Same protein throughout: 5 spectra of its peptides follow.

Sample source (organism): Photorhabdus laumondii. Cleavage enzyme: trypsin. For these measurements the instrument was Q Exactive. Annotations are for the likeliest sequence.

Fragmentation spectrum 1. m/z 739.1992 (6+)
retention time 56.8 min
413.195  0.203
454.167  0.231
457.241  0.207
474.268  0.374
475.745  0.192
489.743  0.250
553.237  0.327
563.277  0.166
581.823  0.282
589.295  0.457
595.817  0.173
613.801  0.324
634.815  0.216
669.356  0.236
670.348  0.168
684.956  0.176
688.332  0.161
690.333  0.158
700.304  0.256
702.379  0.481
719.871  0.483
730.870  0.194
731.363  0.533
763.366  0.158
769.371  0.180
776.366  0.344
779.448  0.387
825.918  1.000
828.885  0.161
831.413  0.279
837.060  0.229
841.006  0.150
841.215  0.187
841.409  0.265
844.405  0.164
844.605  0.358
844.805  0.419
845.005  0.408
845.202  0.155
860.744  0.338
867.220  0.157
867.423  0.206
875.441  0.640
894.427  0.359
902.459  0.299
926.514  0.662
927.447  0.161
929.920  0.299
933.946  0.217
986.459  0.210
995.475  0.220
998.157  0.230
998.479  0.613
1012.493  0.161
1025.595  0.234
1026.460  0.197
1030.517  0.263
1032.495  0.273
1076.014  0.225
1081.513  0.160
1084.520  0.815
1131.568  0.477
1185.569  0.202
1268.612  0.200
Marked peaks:
  474.268 y(4)
  589.295 y(5) +D
  702.379 y(6) +L
  831.413 y(7) +E
  902.459 y(8) +A
  1030.517 y(9) +Q
  1131.568 y(10) +T
  1268.612 y(11) +H
  634.815 y(11)(2+)
  763.366 y(13)(2+) +EQ
  828.885 y(14)(2+) +M
  929.920 y(16)(2+) +SD
  986.459 y(17)(2+) +I
  1084.520 y(19)(2+) +PV
  837.060 y(22)(3+) +GFH
  860.744 y(23)(3+) +A
  894.427 y(24)(3+) +T
  927.447 y(25)(3+) +V
  595.817 b(11)(2+)
  669.356 b(12)(2+) +F
  719.871 b(13)(2+) +T
  825.918 b(15)(2+) +PD
  457.241 y(4)-NH3
  690.333 y(12)-NH3(2+)
  1076.014 y(19)-NH3(2+)
  413.195 int. AGFH
ID: VLATGEKPAWHFTPDVTAGFHPVISDMEQHTQAELDQQAK - near certain

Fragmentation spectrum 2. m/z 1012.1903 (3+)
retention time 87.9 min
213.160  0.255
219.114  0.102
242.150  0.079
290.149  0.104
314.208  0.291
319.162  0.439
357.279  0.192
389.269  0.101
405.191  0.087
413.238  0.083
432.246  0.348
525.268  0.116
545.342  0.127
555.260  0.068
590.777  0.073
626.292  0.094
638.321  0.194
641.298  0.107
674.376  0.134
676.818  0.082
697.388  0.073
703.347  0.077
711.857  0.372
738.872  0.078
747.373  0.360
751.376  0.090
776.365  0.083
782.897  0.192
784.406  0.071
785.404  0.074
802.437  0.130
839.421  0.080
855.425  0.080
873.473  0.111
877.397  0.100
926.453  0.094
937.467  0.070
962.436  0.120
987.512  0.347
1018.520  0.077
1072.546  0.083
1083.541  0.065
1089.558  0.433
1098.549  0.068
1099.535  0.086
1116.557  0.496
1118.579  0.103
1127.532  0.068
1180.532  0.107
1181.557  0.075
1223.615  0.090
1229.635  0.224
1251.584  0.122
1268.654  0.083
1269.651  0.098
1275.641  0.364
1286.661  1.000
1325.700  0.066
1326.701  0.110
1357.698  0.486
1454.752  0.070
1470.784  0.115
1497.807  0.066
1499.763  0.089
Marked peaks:
  319.162 y(3) +DGK
  432.246 y(4) +I
  674.376 y(6) +EI
  802.437 y(7) +Q
  873.473 y(8) +A
  987.512 y(9) +N
  1116.557 y(10) +E
  1229.635 y(11) +I
  1286.661 y(12) +G
  1357.698 y(13) +A
  1470.784 y(14) +L
  213.160 b(2) +LV
  314.208 b(3) +T
  697.388 b(7)
  1018.520 b(10) +SSF
  1089.558 b(11) +A
  1275.641 b(12) +W
  785.404 y(7)-NH3
  1098.549 y(10)-H2O
  1099.535 y(10)-NH3
  1268.654 y(12)-H2O
  219.114 int. FA
  242.150 int. LAG
  290.149 int. FAA
  405.191 int. FAW
  1269.651 y(12)-H2O M+1
ID: LVTPANTSSFAWFAALAGIENAQEIIDGK - near certain

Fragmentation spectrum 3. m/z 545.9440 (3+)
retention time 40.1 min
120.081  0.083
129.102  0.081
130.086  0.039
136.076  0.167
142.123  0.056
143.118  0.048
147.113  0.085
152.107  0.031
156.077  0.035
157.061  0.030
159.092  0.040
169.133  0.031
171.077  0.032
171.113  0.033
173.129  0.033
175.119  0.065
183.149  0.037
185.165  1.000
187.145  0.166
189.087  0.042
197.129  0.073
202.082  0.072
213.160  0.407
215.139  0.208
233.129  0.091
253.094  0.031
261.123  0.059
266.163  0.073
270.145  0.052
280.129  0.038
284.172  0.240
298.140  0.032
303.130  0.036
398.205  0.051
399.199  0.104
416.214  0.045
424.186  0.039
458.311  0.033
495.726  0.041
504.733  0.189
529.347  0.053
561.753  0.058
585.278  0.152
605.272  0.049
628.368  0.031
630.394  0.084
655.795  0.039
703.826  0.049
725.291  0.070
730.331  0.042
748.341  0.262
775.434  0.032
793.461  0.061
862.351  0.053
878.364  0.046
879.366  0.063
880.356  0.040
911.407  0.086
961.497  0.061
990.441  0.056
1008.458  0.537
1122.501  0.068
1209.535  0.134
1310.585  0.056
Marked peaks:
  147.113 y(1) +K
  284.172 y(2) +H
  399.199 y(3) +D
  585.278 y(4) +W
  748.341 y(5) +Y
  911.407 y(6) +Y
  1008.458 y(7) +P
  504.733 y(7)(2+)
  1122.501 y(8) +N
  561.753 y(8)(2+)
  1209.535 y(9) +S
  605.272 y(9)(2+)
  1310.585 y(10) +T
  655.795 y(10)(2+)
  213.160 b(2) +IV
  628.368 b(6)
  129.102 y(1)-H2O
  130.086 y(1)-NH3
  266.163 y(2)-H2O
  730.331 y(5)-H2O
  990.441 y(7)-H2O
  495.726 y(7)-H2O(2+)
  703.826 y(11)-NH3(2+)
  185.165 a(2)
  171.077 int. TS-H2O
  187.145 int. LT-CO
  189.087 int. TS
  197.129 int. LT-H2O
  202.082 int. SN
  215.139 int. LT
  233.129 int. PY-CO
  253.094 int. DH
  261.123 int. PY
  303.130 int. TSN
  416.214 int. LTSN
  424.186 int. PYY
  725.291 int. PYYWD
  862.351 int. PYYWDH
  136.076 Y immonium
  159.092 W immonium
ID: IVLTSNPYYWDHK - near certain

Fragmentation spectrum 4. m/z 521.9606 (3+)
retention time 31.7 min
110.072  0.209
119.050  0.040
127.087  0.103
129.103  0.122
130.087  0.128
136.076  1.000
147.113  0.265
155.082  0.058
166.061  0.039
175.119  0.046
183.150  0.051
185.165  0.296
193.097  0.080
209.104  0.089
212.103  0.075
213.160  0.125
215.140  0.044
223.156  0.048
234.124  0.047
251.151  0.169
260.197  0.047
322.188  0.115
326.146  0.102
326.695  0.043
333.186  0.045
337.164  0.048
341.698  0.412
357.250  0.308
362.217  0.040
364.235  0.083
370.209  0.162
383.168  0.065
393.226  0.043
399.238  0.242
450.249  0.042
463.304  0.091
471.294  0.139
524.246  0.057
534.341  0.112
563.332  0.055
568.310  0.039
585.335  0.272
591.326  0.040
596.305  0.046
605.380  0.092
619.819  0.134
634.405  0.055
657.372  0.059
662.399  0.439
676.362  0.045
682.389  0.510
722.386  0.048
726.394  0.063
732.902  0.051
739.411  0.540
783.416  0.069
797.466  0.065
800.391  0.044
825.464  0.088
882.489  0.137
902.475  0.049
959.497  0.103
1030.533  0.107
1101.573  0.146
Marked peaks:
  147.113 y(1) +K
  260.197 y(2) +L
  357.250 y(3) +P
  471.294 y(4) +N
  585.335 y(5) +N
  682.389 y(6) +P
  341.698 y(6)(2+)
  739.411 y(7) +G
  370.209 y(7)(2+)
  902.475 y(8) +Y
  959.497 y(9) +G
  1030.533 y(10) +A
  1101.573 y(11) +A
  619.819 y(12)(2+) +H
  676.362 y(13)(2+) +L
  732.902 y(14)(2+) +L
  213.160 b(2) +VL
  463.304 b(4) +LH
  534.341 b(5) +A
  605.380 b(6) +A
  662.399 b(7) +G
  825.464 b(8) +Y
  882.489 b(9) +G
  129.103 y(1)-H2O
  130.087 y(1)-NH3
  568.310 y(5)-NH3
  333.186 y(6)-NH3(2+)
  722.386 y(7)-NH3
  185.165 a(2)
  634.405 a(7)
  797.466 a(8)
  127.087 int. GP-CO
  155.082 int. GP
  209.104 int. HA
  212.103 int. PN
  223.156 int. LH-CO
  251.151 int. LH
  322.188 int. LHA
  326.146 int. PNN
  337.164 int. HAAG
  364.235 int. LLH
  383.168 int. GPNN
  393.226 int. LHAA
  110.072 H immonium
  136.076 Y immonium
ID: VLLHAAGYGPNNPLK - near certain

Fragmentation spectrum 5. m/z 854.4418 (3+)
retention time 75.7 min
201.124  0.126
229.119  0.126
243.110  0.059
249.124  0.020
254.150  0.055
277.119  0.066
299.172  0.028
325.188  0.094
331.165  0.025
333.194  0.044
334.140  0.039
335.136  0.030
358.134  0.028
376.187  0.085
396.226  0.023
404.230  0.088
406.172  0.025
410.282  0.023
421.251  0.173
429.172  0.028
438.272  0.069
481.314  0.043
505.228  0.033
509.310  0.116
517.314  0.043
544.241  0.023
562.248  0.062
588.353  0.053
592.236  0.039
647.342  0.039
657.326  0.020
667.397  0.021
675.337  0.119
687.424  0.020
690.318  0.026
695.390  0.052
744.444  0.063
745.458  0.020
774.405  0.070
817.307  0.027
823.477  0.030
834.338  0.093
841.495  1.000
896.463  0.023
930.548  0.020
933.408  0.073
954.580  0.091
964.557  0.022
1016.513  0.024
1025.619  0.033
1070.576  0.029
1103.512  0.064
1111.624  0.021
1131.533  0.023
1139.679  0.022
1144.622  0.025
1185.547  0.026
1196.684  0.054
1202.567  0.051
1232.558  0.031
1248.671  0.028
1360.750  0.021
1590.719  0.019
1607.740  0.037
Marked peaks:
  333.194 y(2) +WK
  404.230 y(3) +A
  517.314 y(4) +I
  588.353 y(5) +A
  687.424 y(6) +V
  744.444 y(7) +G
  841.495 y(8) +P
  421.251 y(8)(2+)
  954.580 y(9) +I
  1025.619 y(10) +A
  1196.684 y(12) +GN
  229.119 b(2) +DL
  376.187 b(3) +F
  505.228 b(4) +E
  562.248 b(5) +G
  675.337 b(6) +L
  774.405 b(7) +V
  1016.513 b(9) +NQ
  1131.533 b(10) +D
  1202.567 b(11) +A
  1607.740 b(15)
  544.241 b(5)-H2O
  657.326 b(6)-H2O
  1185.547 b(11)-NH3
  1590.719 b(15)-NH3
  201.124 a(2)
  647.342 a(6)
  243.110 int. NQ
  249.124 int. FE-CO
  254.150 int. PGV
  277.119 int. FE
  299.172 int. NAI
  325.188 int. PGVA
  334.140 int. FEG
  335.136 int. YGN
  358.134 int. NQD
  396.226 int. NAIP
  406.172 int. AYGN
  429.172 int. NQDA
  438.272 int. PGVAI
  509.310 int. PGVAIA
  745.458 y(7) M+1
ID: DLFEGLVNQDAYGNAIPGVAIAWK - near certain

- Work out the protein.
  Oligopeptide ABC transporter substrate-binding protein OppA (GPY51_02225, A0A6L9JFF4).

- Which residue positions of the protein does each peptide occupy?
  DLFEGLVNQDAYGNAIPGVAIAWK (66-89), LVTPANTSSFAWFAALAGIENAQEIIDGK (124-152), IVLTSNPYYWDHK (226-238), VLATGEKPAWHFTPDVTAGFHPVISDMEQHTQAELDQQAK (329-368), VLLHAAGYGPNNPLK (369-383).

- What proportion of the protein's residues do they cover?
  They cover 22% of the protein, 121 of its 540 residues.